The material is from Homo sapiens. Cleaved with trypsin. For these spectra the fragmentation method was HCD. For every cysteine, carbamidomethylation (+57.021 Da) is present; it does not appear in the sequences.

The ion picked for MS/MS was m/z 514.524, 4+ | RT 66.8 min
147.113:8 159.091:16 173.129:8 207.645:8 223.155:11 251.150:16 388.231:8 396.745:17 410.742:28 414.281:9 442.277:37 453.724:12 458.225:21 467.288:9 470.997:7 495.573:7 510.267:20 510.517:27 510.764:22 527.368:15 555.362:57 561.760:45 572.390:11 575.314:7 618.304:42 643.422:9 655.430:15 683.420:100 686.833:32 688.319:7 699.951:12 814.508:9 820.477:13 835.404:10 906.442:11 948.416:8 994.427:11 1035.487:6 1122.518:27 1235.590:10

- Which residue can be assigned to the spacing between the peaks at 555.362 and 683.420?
  The distance between the peaks is 128.058, which fits the residue mass of glutamine (Q), 128.059.

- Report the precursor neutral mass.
  Take the m/z, subtract 1.00728, multiply what remains by 4, and you get 2054.067 Da.

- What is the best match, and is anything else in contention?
  ARTILQHLSEAWRCWK (near certain)

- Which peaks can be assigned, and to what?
  b6 at 683.420, b5 at 555.362, y8²⁺ at 561.760, y9²⁺ at 618.304, b4 at 442.277, y10²⁺ at 686.833, b7²⁺ at 410.742, prec-NH3⁴⁺ iso1 at 510.517, y8 at 1122.518, prec-NH3⁴⁺ iso2 at 510.764, y10³⁺ at 458.225, prec-NH3⁴⁺ at 510.267, W immonium at 159.091, int. HL at 251.150, a5 at 527.368, a6 at 655.430, b7 at 820.477, y6²⁺ at 453.724, y6 at 906.442, int. HL-CO at 223.155, y9 at 1235.590, y5 at 835.404, a4 at 414.281, b8²⁺ at 467.288, y1 at 147.113, y7 at 1035.487

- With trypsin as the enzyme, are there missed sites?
  The count is 2, after R2 and R13.

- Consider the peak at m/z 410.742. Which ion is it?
  The signal at m/z 410.742 corresponds to b7²⁺, namely the first 7 residues (ARTILQH), charge 2+.

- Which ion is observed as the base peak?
  The peak at m/z 683.420 belongs to b6, i.e. the first 6 residues (ARTILQ), charge 1+.